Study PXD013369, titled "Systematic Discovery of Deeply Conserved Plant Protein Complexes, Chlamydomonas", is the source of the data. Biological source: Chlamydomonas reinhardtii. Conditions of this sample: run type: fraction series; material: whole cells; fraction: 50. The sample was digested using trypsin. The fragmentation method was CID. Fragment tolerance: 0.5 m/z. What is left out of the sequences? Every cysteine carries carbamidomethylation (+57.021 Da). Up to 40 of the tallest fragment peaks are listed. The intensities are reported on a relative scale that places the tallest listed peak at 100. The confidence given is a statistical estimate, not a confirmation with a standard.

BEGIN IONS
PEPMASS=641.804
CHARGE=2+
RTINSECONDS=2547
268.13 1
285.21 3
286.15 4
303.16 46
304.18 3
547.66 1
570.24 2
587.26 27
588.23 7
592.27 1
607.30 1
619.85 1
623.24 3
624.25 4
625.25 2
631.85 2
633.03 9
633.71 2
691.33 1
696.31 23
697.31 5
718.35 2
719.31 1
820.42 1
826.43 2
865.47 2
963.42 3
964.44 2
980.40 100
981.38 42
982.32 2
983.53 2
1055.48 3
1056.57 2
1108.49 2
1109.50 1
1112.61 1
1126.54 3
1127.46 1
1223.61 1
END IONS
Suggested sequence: RAPFDMFDQR (very strong, 99%)
PTMs: none
Molecular formula: C56H83N17O16S
Monoisotopic mass: 1281.5924 Da
Share of listed intensity explained: 88%
Backbone bonds with an ion: 5 of 9
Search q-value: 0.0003
From protein: Histidine kinase/HSP90-like ATPase domain-containing protein (CHLRE_09g386750v5, A8J1U1)
Taxon: Chlamydomonas reinhardtii
Precursor neutral mass: 1281.593 Da
Interpreted peaks:
mz,ion
285.21,y2-H2O+
286.15,y2-NH3+
303.16,y2+
570.24,b5-NH3+
587.26,b5+
588.23,b5+ isotope
633.03,parent-H2O++
696.31,y5+
697.31,y5+ isotope
718.35,b6+
719.31,b6+ isotope
963.42,b8-NH3+
964.44,b8-NH3+ isotope
980.40,b8+
981.38,b8+ isotope
1055.48,y8+
1056.57,y8+ isotope
1126.54,y9+
1127.46,y9+ isotope